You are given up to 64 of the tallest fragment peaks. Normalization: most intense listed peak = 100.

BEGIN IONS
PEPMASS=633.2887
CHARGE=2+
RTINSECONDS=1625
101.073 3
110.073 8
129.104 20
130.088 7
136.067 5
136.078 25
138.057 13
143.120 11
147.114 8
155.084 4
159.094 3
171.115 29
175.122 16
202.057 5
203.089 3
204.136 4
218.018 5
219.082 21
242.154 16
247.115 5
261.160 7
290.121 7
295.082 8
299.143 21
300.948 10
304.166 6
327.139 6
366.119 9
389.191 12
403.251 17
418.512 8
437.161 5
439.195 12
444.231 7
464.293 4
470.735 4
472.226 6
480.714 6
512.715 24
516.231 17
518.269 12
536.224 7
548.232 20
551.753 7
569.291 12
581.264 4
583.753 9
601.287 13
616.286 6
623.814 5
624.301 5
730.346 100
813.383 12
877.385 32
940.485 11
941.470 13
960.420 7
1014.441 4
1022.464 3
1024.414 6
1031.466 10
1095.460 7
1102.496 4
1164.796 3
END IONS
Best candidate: VAAM[+15.9949]M[+15.9949]PDDVER
Probability: 99%
Mods: oxidation on M4 and oxidation on M5 | Chemical formula: C50H84N14O20S2 | Calculated mass: 1264.5428 Da | Matched intensity: 63% | Bonds covered: 8 of 10 | From protein: DNA-3-methyladenine glycosylase I (RAK27_14895, A0AAW9JWG4) | Neutral mass: 1264.563 Da | Stretches of unproven order: P6-D7, D8-V9
Annotated peaks:
m/z 175.122: y1
m/z 304.166: y2
m/z 518.269: y4
m/z 730.346: y6
m/z 877.385: y7
m/z 439.195: y7++
m/z 1024.414: y8
m/z 512.715: y8++
m/z 1095.460: y9
m/z 548.232: y9++
m/z 583.753: y10++
m/z 171.115: b2
m/z 242.154: b3
m/z 389.191: b4
m/z 536.224: b5
m/z 813.383: y7-CH4SO
m/z 960.420: y8-CH4SO
m/z 480.714: y8-CH4SO++
m/z 1031.466: y9-CH4SO
m/z 516.231: y9-CH4SO++
m/z 1102.496: y10-CH4SO
m/z 551.753: y10-CH4SO++
m/z 472.226: b5-CH4SO
m/z 143.120: a2
m/z 601.287: precursor-CH4SO++
m/z 219.082: internal-AM[+15.9949]
m/z 290.121: internal-AAM[+15.9949]
m/z 295.082: internal-M[+15.9949]M[+15.9949]
m/z 366.119: internal-AM[+15.9949]M[+15.9949]
m/z 437.161: internal-AAM[+15.9949]M[+15.9949]

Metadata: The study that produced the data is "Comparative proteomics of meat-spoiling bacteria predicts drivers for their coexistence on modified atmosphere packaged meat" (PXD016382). Experimental condition: material: bacterial cells; medium: meat simulation medium; time: exponential growth phase. The protease here was trypsin. Peptides were fragmented with HCD and the spectra were recorded on Q Exactive HF-X.